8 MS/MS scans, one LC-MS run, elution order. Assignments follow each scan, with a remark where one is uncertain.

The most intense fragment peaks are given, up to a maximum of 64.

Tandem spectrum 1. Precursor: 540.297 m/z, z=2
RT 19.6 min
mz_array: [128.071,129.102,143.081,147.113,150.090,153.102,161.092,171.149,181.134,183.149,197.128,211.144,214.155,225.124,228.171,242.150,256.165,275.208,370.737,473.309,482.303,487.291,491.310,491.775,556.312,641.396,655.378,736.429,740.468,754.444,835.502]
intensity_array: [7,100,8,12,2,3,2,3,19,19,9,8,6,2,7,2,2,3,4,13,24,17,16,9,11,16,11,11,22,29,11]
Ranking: unknown
Precursor neutral mass: 1078.579 Da

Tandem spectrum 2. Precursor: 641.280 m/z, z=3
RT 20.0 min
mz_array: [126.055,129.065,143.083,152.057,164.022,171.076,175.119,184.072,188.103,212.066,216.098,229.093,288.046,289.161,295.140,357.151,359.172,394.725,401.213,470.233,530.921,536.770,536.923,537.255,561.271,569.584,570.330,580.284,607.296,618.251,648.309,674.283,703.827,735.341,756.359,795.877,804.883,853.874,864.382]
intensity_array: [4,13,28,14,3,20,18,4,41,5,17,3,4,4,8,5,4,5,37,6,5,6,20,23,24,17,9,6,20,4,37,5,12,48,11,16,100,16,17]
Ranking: unknown
Precursor neutral mass: 1920.818 Da

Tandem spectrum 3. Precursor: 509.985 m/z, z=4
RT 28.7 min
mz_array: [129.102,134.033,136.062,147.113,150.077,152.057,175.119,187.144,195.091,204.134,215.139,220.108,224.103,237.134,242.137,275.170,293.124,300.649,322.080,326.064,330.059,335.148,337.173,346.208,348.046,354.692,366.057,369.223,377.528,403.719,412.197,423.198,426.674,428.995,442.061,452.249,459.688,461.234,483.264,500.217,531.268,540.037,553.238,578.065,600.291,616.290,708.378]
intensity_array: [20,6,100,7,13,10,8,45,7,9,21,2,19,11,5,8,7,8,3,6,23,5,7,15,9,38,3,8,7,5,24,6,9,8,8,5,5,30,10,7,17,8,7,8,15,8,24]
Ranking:
* TLVHSSS[Phospho]DGHIDPQHAAGK: very low
* TLVHS[Phospho]SSDGHIDPQHAAGK: very low
* TLVHSS[Phospho]SDGHIDPQHAAGK: very low
Precursor neutral mass: 2035.911 Da
Peaks accounted for, assuming the first:
m/z 129.102: y1-H2O
m/z 147.113: y1
m/z 187.144: a2
m/z 204.134: y2
m/z 215.139: b2
m/z 242.137: y5²⁺
m/z 275.170: y3
m/z 346.208: y4
m/z 354.692: y7²⁺
m/z 377.528: y11³⁺
m/z 423.198: DGHI internal
m/z 483.264: y5
m/z 616.290: b12-H3PO4²⁺
m/z 708.378: y7

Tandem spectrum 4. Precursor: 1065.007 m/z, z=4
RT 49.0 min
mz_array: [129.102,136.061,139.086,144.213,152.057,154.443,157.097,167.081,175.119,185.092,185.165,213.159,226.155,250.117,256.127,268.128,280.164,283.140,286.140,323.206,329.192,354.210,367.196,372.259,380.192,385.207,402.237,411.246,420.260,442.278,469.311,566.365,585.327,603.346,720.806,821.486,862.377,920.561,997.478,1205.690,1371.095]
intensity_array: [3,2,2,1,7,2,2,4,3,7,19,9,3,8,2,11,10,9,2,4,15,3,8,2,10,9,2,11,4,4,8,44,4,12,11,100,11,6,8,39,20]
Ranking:
* VLPSISLS[Phospho]PGPQPPKS[Phospho]PGPHSEEEDEAEPSTVPGTPPPKK: very low
* VLPS[Phospho]ISLSPGPQPPKS[Phospho]PGPHSEEEDEAEPSTVPGTPPPKK: very low
* VLPSIS[Phospho]LSPGPQPPKS[Phospho]PGPHSEEEDEAEPSTVPGTPPPKK: very low
* VLPS[Phospho]ISLS[Phospho]PGPQPPKSPGPHSEEEDEAEPSTVPGTPPPKK: very low
Precursor neutral mass: 4255.999 Da
Peaks accounted for, assuming the first:
m/z 129.102: y1-H2O
m/z 157.097: PS-CO internal
m/z 167.081: PS-H2O internal
m/z 185.092: PS internal
m/z 185.165: a2
m/z 213.159: b2
m/z 226.155: PK internal
m/z 256.127: PGT internal
m/z 268.128: PST-H2O internal
m/z 283.140: GPQ internal
m/z 286.140: PST internal
m/z 323.206: PPK internal
m/z 354.210: y7-NH3²⁺
m/z 372.259: y3
m/z 380.192: PGPQ internal
m/z 385.207: PSIS internal
m/z 402.237: y8-H2O²⁺
m/z 411.246: y8²⁺
m/z 420.260: PPPK internal
m/z 469.311: y4
m/z 566.365: y5
m/z 603.346: y12²⁺
m/z 821.486: y8
m/z 920.561: y9
m/z 1205.690: y12

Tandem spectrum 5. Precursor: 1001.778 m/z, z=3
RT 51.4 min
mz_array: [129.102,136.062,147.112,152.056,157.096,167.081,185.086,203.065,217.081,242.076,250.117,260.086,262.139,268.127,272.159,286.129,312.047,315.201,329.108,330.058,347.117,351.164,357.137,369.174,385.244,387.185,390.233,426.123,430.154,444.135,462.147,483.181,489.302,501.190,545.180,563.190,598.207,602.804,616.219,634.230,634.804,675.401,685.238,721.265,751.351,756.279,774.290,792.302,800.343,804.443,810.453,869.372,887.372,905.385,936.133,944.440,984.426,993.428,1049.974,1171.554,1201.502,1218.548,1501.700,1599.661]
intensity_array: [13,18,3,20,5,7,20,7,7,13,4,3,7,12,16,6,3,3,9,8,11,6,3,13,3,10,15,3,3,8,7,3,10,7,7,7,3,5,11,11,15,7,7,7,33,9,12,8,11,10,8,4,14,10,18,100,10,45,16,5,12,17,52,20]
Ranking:
* DSGSDTASAIIPSTTPSVDS[Phospho]DDESVVKDK: very high
Precursor neutral mass: 3002.312 Da
Peaks accounted for:
m/z 129.102: y1-H2O
m/z 147.112: y1
m/z 203.065: b2
m/z 217.081: DT internal
m/z 242.076: b3-H2O
m/z 260.086: b3
m/z 262.139: y2
m/z 272.159: SAI internal
m/z 329.108: b4-H2O
m/z 347.117: b4
m/z 385.244: SAII internal
m/z 387.185: PSTT internal
m/z 390.233: y3
m/z 444.135: b5-H2O
m/z 462.147: b5
m/z 489.302: y4
m/z 545.180: b6-H2O
m/z 563.190: b6
m/z 616.219: b7-H2O
m/z 634.230: b7
m/z 675.401: y6
m/z 721.265: b8
m/z 751.351: y14-H3PO4²⁺
m/z 774.290: b9-H2O
m/z 792.302: b9
m/z 800.343: y14²⁺
m/z 804.443: y7
m/z 887.372: b10-H2O
m/z 905.385: b10
m/z 944.440: y18-H3PO4²⁺
m/z 984.426: y18-H2O²⁺
m/z 993.428: y18²⁺
m/z 1049.974: y19²⁺
m/z 1201.502: y10
m/z 1218.548: y11-H3PO4
m/z 1501.700: b16
m/z 1599.661: y14

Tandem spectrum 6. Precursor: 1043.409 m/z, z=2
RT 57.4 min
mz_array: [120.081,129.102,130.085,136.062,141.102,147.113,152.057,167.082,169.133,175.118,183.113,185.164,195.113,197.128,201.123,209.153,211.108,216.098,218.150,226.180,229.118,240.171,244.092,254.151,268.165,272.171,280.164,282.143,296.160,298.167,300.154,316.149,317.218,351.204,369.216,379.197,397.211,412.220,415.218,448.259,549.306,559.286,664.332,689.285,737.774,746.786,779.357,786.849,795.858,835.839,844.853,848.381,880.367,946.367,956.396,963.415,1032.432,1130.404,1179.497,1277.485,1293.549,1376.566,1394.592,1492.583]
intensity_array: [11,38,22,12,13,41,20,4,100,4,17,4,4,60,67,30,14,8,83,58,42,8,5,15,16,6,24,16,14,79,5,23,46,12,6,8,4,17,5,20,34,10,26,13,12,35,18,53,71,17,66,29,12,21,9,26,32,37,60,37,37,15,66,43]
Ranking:
* EVAPVTNFS[Phospho]DS[Phospho]DDTMVAK: very high
Precursor neutral mass: 2084.803 Da
Peaks accounted for:
m/z 120.081: imm(F)
m/z 129.102: y1-H2O
m/z 130.085: y1-NH3
m/z 147.113: y1
m/z 169.133: PV-CO internal
m/z 197.128: PV internal
m/z 201.123: a2
m/z 211.108: b2-H2O
m/z 216.098: TN internal
m/z 218.150: y2
m/z 229.118: b2
m/z 268.165: VAP internal
m/z 282.143: b3-H2O
m/z 300.154: b3
m/z 317.218: y3
m/z 369.216: a4
m/z 379.197: b4-H2O
m/z 397.211: b4
m/z 412.220: PVTN internal
m/z 448.259: y4
m/z 549.306: y5
m/z 559.286: PVTNF internal
m/z 664.332: y6
m/z 746.786: y13-H3PO4²⁺
m/z 779.357: y7
m/z 844.853: y15-H3PO4²⁺
m/z 848.381: y8-H3PO4
m/z 880.367: y16-H3PO4²⁺
m/z 963.415: y9-H3PO4
m/z 1130.404: y10-H3PO4
m/z 1277.485: y11-H3PO4

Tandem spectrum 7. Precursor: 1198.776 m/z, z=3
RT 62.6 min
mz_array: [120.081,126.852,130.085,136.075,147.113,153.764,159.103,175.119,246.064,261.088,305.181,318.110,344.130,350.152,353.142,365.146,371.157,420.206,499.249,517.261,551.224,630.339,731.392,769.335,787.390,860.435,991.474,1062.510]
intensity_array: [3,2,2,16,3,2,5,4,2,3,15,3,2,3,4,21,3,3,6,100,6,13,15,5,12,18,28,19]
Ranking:
* NSYWQC[Carbamidomethyl]S[Phospho]EC[Carbamidomethyl]DQAGSSDMEADMAMETLPDGTK: very low
* NSYWQC[Carbamidomethyl]SEC[Carbamidomethyl]DQAGSS[Phospho]DMEADMAMETLPDGTK: very low
* NSYWQC[Carbamidomethyl]SEC[Carbamidomethyl]DQAGS[Phospho]SDMEADMAMETLPDGTK: very low
Precursor neutral mass: 3593.306 Da
Peaks accounted for, assuming the first:
m/z 130.085: y1-NH3
m/z 136.075: imm(Y)
m/z 147.113: y1
m/z 261.088: ME internal
m/z 305.181: y3
m/z 318.110: ADM internal
m/z 350.152: YW internal
m/z 365.146: b3
m/z 371.157: PDGT internal
m/z 420.206: y4
m/z 499.249: y5-H2O
m/z 517.261: y5
m/z 551.224: b4
m/z 630.339: y6
m/z 731.392: y7
m/z 860.435: y8
m/z 991.474: y9
m/z 1062.510: y10

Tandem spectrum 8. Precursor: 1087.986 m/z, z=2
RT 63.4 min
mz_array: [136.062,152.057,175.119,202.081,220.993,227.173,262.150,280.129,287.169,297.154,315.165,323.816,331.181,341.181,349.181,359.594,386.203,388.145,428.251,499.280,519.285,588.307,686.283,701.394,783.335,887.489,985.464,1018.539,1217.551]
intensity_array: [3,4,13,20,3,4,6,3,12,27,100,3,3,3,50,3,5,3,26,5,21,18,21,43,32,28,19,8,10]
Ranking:
* NSLLAGGDDDTMSVIS[Phospho]GISSR: high
Precursor neutral mass: 2173.957 Da
Peaks accounted for:
m/z 175.119: y1
m/z 202.081: b2
m/z 227.173: LL internal
m/z 262.150: y2
m/z 287.169: a3
m/z 297.154: b3-H2O
m/z 315.165: b3
m/z 349.181: y3
m/z 428.251: b4
m/z 499.280: b5
m/z 519.285: y5
m/z 588.307: y6-H3PO4
m/z 686.283: y6
m/z 701.394: y7-H3PO4
m/z 887.489: y9-H3PO4
m/z 985.464: y9
m/z 1018.539: y10-H3PO4
m/z 1217.551: y11

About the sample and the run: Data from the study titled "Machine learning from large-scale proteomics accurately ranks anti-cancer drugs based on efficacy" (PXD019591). The sample under study is from Homo sapiens. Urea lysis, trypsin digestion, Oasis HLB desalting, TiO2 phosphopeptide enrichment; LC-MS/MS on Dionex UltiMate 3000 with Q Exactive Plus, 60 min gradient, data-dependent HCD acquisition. The sample was digested using trypsin. Instrument used: Q Exactive Plus.